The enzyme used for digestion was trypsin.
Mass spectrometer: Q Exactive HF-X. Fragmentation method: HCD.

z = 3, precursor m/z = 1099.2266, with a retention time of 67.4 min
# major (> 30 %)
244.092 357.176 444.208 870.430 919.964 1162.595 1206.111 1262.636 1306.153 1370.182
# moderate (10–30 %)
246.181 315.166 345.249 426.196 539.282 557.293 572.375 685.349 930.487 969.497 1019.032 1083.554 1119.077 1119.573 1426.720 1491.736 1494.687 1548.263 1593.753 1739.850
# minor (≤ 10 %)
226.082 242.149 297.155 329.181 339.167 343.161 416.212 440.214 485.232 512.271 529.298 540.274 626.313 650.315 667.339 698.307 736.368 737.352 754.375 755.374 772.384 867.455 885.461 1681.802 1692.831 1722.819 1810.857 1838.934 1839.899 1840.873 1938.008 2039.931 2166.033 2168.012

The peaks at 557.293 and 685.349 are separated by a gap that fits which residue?
The gap is 128.056, which matches glutamine (Q), residue mass 128.059.

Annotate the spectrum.
y2 246.181, y3 345.249, y5 572.375, y8 930.487, y15 1739.850, y15(2+) 870.430, y16 1838.934, y16(2+) 919.964, y17 1938.008, y17(2+) 969.497, y18(2+) 1019.032, y19(2+) 1083.554, y20(2+) 1119.077, y21(2+) 1162.595, y22(2+) 1206.111, y23(2+) 1262.636, y24(2+) 1306.153, y25(2+) 1370.182, y26(2+) 1426.720, y28(2+) 1548.263, b3 315.166, b4 444.208, b5 557.293, b6 685.349, b7 772.384, b8 885.461, y15-NH3 1722.819, b3-H2O 297.155, b4-H2O 426.196, b5-H2O 539.282, b6-H2O 667.339, b7-H2O 754.375, b8-H2O 867.455, a4 416.212, a5 529.298, internal NE-H2O 226.082, internal LQ 242.149, internal NE 244.092, internal LQS 329.181, internal NEL-H2O 339.167, internal VNE 343.161, internal NEL 357.176, internal NELQ 485.232, y20(2+) iso1 1119.573

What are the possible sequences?
TVNELQSLSSAEVVVPRDQTPDENDQVVVK (prob. 99%)

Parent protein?
Insulin-like growth factor 2 mRNA-binding protein 3 (Igf2bp3, Q9CPN8), residues 509 to 538.